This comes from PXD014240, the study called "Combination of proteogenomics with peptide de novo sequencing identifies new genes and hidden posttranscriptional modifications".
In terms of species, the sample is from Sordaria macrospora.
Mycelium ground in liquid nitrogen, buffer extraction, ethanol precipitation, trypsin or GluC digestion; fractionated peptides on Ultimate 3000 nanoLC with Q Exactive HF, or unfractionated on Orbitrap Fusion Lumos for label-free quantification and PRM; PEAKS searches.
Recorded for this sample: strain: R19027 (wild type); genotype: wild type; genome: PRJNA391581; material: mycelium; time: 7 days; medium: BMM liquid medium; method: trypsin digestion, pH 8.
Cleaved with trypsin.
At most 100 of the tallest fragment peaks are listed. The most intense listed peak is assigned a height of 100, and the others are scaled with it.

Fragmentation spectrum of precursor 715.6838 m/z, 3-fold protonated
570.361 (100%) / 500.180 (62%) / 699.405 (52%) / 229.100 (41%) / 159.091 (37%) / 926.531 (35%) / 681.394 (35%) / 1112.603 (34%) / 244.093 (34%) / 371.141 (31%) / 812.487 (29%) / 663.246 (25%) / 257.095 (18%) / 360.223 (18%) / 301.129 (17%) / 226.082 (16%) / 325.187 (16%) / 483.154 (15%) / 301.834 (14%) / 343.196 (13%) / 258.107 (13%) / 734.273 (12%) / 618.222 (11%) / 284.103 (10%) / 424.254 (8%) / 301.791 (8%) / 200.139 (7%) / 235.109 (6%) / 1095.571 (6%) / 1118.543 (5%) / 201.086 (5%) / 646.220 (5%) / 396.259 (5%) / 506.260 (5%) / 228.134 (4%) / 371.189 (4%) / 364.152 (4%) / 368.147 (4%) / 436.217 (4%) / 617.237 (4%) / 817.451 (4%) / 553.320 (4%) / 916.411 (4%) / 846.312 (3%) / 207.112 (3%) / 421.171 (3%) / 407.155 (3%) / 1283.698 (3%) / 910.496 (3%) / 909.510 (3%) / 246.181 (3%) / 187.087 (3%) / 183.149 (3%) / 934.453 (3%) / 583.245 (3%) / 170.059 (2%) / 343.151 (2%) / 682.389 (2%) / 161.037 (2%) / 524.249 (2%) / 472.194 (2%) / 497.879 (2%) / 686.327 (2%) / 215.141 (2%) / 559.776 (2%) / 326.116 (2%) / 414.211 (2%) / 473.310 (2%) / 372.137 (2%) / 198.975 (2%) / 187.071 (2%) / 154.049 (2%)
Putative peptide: C(pyrocam)INEYAEGIWNIEPLNVK
How sure: 75%
What each peak is: 246.18 y2; 360.22 y3; 473.31 y4; 570.36 y5; 699.41 y6; 812.49 y7; 926.53 y8; 1112.60 y9; 257.10 b2; 371.14 b3; 500.18 b4; 663.25 b5; 734.27 b6; 343.20 y3-NH3; 681.39 y6-H2O; 909.51 y8-NH3; 1095.57 y9-NH3; 483.15 b4-NH3; 646.22 b5-NH3; 229.10 a2; 187.07 int. EG; 200.14 int. IN-CO; 201.09 int. AE; 207.11 int. YA-CO; 226.08 int. NE-H2O; 228.13 int. IN; 235.11 int. YA; 244.09 int. NE; 258.11 int. AEG; 301.13 int. WN; 325.19 int. PLN; 364.15 int. EYA; 371.19 int. AEGI; 407.16 int. NEY; 414.21 int. IWN; 421.17 int. YAEG; 424.25 int. PLNV; 159.09 Imm-W